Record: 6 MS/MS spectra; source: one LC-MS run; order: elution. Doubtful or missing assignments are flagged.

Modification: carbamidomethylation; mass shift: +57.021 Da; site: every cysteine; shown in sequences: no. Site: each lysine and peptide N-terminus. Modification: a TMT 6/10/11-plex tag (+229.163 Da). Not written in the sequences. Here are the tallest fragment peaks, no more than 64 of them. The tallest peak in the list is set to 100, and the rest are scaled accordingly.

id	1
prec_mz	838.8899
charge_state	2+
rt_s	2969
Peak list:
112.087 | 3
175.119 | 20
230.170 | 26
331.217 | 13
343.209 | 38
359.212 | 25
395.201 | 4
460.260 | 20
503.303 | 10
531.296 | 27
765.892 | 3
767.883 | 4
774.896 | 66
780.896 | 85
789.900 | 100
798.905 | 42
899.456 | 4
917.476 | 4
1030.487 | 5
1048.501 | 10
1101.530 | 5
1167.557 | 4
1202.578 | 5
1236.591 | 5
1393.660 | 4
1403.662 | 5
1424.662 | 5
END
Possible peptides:
- ETAPTSTYSS[Phospho]PAR, 0.95
Error: -0.3 ppm
Observed mass: 1675.765 Da
Residues whose order the peaks leave open: P4-T7, Y8-S10, P11-A12
Peak labels: {"immonium R-NH3": 112.087, "y1": 175.119, "cleaved tag": 230.170, "a1": 331.217, "y3": 343.209, "b1": 359.212, "b2": 460.260, "a3": 503.303, "b3": 531.296, "precursor-H3PO4++": 789.900, "b7": 917.476, "y10-H3PO4": 1048.501, "b10-H3PO4": 1236.591}

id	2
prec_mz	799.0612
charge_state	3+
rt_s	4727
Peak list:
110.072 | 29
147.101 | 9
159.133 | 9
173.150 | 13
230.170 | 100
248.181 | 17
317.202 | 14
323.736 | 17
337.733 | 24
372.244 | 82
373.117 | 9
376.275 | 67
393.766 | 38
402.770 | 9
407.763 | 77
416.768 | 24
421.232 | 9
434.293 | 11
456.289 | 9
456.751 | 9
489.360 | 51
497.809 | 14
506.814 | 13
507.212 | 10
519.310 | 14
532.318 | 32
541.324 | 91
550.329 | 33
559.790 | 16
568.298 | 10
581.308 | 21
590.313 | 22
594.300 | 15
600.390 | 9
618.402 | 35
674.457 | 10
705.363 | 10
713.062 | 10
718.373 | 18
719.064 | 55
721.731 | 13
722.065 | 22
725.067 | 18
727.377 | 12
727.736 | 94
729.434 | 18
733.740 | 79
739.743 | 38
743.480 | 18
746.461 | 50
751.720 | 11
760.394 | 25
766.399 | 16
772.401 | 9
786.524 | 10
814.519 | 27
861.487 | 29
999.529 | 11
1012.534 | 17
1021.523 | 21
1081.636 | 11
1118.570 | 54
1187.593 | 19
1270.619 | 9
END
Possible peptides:
- SKS[Phospho]APTS[Phospho]PCDQELK, 0.99
Error: +4.4 ppm
Observed mass: 2394.162 Da
Residues whose order the peaks leave open: P5-S7
Peak labels: {"cleaved tag": 230.170, "b1": 317.202, "b2++": 337.733, "b3-H3PO4++": 372.244, "PCD internal": 373.117, "y1": 376.275, "b4-H3PO4++": 407.763, "b3++": 421.232, "b5-H3PO4++": 456.289, "b4++": 456.751, "y2": 489.360, "b6-H3PO4++": 506.814, "y7++": 559.790, "b7-H3PO4++": 590.313, "y8-H3PO4++": 594.300, "y3-H2O": 600.390, "y3": 618.402, "b2": 674.457, "y4-NH3": 729.434, "b3-H3PO4": 743.480, "y4": 746.461, "precursor-H3PO4+++": 766.399, "b4-H3PO4": 814.519, "y5": 861.487, "y6": 1021.523, "y7": 1118.570, "y8-H3PO4": 1187.593}

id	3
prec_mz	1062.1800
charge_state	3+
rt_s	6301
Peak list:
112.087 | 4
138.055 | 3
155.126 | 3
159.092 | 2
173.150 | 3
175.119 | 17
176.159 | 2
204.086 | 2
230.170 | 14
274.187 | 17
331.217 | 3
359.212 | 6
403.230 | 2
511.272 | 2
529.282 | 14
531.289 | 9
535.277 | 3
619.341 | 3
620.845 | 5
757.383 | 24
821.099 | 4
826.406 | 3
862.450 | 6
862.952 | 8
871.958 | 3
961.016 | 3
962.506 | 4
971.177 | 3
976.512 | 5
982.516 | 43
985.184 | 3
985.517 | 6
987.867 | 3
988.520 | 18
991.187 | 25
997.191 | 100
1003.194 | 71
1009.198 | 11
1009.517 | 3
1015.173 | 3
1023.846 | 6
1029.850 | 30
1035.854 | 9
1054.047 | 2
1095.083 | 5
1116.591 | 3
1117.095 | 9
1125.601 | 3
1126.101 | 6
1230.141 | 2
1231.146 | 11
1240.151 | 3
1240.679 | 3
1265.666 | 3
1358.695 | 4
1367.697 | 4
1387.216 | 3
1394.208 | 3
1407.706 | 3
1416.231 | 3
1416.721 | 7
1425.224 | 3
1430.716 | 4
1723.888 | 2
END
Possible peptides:
- ETS[Phospho]PTRGEPVPAWEGKS[Phospho]PEQEVR, 0.75
- ET[Phospho]SPTRGEPVPAWEGKS[Phospho]PEQEVR, 0.15
- ETSPT[Phospho]RGEPVPAWEGKS[Phospho]PEQEVR, 0.05
Observed mass: 3183.518 Da
Peak labels (best match): {"immonium R-NH3": 112.087, "immonium W": 159.092, "y1": 175.119, "cleaved tag": 230.170, "y2": 274.187, "a1": 331.217, "b1": 359.212, "y3": 403.230, "b3-H3PO4": 529.282, "y4": 531.289, "b8-H3PO4++": 535.277, "y9-H3PO4++": 620.845, "y6": 757.383, "y7-H3PO4": 826.406, "y13-H3PO4++": 862.450, "y13-H3PO4++ 13C": 862.952, "y9-H3PO4": 1240.679, "b10-H3PO4": 1265.666, "y13-H3PO4": 1723.888}

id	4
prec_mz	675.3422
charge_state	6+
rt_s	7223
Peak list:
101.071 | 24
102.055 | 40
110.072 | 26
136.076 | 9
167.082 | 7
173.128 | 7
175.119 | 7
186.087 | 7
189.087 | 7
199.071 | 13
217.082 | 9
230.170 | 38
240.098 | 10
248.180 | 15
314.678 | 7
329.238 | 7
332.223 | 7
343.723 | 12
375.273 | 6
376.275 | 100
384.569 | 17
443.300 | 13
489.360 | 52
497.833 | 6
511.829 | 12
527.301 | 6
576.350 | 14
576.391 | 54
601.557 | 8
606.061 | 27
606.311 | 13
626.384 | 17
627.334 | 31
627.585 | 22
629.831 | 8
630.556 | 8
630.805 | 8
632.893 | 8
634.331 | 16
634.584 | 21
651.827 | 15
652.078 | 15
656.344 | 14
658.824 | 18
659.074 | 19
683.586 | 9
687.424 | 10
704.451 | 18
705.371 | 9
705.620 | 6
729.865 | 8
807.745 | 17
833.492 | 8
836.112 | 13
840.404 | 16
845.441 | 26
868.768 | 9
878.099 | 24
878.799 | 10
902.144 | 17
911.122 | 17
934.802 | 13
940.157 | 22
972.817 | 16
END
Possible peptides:
- VES[Phospho]EES[Phospho]GDEEGKKHGGGGIVANLSEQSLK, 0.65
- VES[Phospho]EESGDEEGKKHGGGGIVANLS[Phospho]EQSLK, 0.20
- anything else, 0.15
Observed mass: 4046.010 Da
Peak labels (best match): {"immonium Q": 101.071, "immonium E": 102.055, "immonium H": 110.072, "cleaved tag": 230.170, "b1": 329.238, "y4-H2O++": 343.723, "y1": 376.275, "y2": 489.360, "b3-H3PO4": 527.301, "y3": 576.391, "b4-H3PO4": 656.344, "y4-NH3": 687.424, "y4": 704.451, "y5": 833.492}

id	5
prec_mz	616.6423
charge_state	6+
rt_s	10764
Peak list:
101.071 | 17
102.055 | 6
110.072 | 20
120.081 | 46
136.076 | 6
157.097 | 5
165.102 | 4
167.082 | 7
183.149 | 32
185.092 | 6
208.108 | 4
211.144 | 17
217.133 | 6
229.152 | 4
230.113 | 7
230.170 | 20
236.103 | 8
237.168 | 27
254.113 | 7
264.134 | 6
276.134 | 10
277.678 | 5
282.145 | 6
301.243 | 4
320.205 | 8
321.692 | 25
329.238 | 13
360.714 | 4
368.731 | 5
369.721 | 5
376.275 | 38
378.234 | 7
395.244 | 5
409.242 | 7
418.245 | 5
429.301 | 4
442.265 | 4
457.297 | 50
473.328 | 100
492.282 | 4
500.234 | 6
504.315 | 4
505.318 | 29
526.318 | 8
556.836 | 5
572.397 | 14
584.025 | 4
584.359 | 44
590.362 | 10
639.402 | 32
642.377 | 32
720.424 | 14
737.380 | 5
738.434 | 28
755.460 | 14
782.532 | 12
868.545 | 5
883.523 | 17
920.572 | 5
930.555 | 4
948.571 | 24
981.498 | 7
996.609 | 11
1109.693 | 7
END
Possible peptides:
- VQPPSPLPS[Phospho]SIDSNSS[Phospho]PEEATQFQPIVPK, 0.20
- VQPPSPLPSS[Phospho]IDSNSS[Phospho]PEEATQFQPIVPK, 0.15
- VQPPSPLPSSIDS[Phospho]NSS[Phospho]PEEATQFQPIVPK, 0.10
- VQPPSPLPSSIDSNS[Phospho]S[Phospho]PEEATQFQPIVPK, 0.10
- anything else, 0.45
Observed mass: 3693.810 Da
Peak labels (best match): {"immonium Q": 101.071, "immonium E": 102.055, "immonium F": 120.081, "PS-CO internal": 157.097, "PS-H2O internal": 167.082, "PL-CO internal": 183.149, "PS internal": 185.092, "PL internal": 211.144, "TQ internal": 230.113, "cleaved tag": 230.170, "y2++": 237.168, "PPS-H2O internal": 264.134, "QF internal": 276.134, "PPS internal": 282.145, "a1": 301.243, "b1": 329.238, "y1": 376.275, "a2": 429.301, "b2": 457.297, "y2": 473.328, "PPSPL internal": 492.282, "y3": 572.397, "b5-H2O": 720.424, "b5": 738.434, "y5": 782.532, "a7": 920.572, "b7-H2O": 930.555, "b7": 948.571}

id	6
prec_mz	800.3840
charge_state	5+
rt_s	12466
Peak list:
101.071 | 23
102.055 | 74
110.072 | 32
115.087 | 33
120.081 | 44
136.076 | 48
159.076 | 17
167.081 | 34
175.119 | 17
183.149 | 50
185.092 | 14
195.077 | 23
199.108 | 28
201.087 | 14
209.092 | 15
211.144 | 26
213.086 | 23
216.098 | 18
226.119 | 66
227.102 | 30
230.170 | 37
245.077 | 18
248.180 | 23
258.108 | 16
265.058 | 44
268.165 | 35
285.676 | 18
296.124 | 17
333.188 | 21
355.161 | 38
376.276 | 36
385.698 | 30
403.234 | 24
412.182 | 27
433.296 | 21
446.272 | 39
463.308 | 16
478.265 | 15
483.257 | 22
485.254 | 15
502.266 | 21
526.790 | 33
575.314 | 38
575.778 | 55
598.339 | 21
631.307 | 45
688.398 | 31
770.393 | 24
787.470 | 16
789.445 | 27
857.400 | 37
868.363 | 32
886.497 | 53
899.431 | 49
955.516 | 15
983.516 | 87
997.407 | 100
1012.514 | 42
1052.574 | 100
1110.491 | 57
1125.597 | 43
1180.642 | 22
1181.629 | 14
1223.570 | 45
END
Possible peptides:
- EGS[Phospho]LGDELLPLGYAEPEPQEGASAGAPS[Phospho]PTLELASR, 0.90
Error: +8.8 ppm
Observed mass: 3996.884 Da
Residues whose order the peaks leave open: E1-D6, P10-A26, P27-S28, A34-S35
Peak labels: {"immonium Q": 101.071, "immonium E": 102.055, "immonium Y": 136.076, "AS internal": 159.076, "y1": 175.119, "LP-CO internal": 183.149, "PT internal": 199.108, "AE internal": 201.087, "EP-H2O internal": 209.092, "LP internal": 211.144, "GAS internal": 216.098, "PQ internal": 226.119, "EP internal": 227.102, "cleaved tag": 230.170, "DE internal": 245.077, "QE internal": 258.108, "PS[Phospho] internal": 265.058, "PLG internal": 268.165, "y3": 333.188, "EPQ internal": 355.161, "PQEG internal": 412.182, "y4": 446.272, "y9-H3PO4++": 478.265, "b3-H3PO4": 485.254, "PLGYA internal": 502.266, "y10-H3PO4++": 526.790, "y5": 575.314, "y10++": 575.778, "b4-H3PO4": 598.339, "PLGYAE internal": 631.307, "y6": 688.398, "b6-H3PO4": 770.393, "y7": 789.445, "b6": 868.363, "y8": 886.497, "b7-H3PO4": 899.431, "y9-H3PO4": 955.516, "b7": 997.407, "b8-H3PO4": 1012.514, "y10-H3PO4": 1052.574, "b8": 1110.491, "b9-H3PO4": 1125.597, "b9": 1223.570}

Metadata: The sample originates from Mus musculus. Sample conditions: method: TMT labelled, phosphopeptide enrichment, LC-MS/MS. Cleavage enzyme: trypsin. Fragmentation was done with HCD.